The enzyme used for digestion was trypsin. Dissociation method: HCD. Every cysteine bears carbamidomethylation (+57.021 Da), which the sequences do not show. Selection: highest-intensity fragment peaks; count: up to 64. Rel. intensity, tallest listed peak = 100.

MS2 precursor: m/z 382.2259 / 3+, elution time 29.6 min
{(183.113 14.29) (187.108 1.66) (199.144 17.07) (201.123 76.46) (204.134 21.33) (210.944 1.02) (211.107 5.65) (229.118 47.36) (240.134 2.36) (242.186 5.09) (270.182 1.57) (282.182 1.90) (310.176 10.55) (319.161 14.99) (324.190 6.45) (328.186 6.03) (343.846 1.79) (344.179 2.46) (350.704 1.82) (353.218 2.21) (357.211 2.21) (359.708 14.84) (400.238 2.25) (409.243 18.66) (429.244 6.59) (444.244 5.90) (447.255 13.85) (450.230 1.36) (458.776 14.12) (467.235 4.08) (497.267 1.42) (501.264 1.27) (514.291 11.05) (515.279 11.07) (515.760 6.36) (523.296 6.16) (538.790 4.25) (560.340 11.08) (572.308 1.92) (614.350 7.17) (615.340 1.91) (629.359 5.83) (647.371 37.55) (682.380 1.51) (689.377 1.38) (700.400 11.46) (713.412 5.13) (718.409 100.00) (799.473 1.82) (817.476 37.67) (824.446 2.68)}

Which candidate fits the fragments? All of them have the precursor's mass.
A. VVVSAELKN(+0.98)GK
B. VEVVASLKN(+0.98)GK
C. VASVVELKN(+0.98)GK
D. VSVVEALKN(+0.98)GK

Best fit: B
Matched b and y ions by option: 7 for A, 14 for B, 7 for C and 7 for D.

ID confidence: 0.99
Labelled peaks: 204.134 y(2), 319.161 y(3), 447.255 y(4), 560.340 y(5), 647.371 y(6), 324.190 y(6)++, 718.409 y(7), 359.708 y(7)++, 817.476 y(8), 409.243 y(8)++, 458.776 y(9)++, 523.296 y(10)++, 229.118 b(2), 328.186 b(3), 187.108 y(2)-NH3, 429.244 y(4)-H2O, 629.359 y(6)-H2O, 700.400 y(7)-H2O, 350.704 y(7)-H2O++, 799.473 y(8)-H2O, 400.238 y(8)-H2O++, 514.291 y(10)-H2O++, 211.107 b(2)-H2O, 310.176 b(3)-H2O, 201.123 a(2), 199.144 internal-VV, 242.186 internal-LK, 270.182 internal-VVA, 357.211 internal-LKN(+0.98), 444.244 internal-SLKN(+0.98)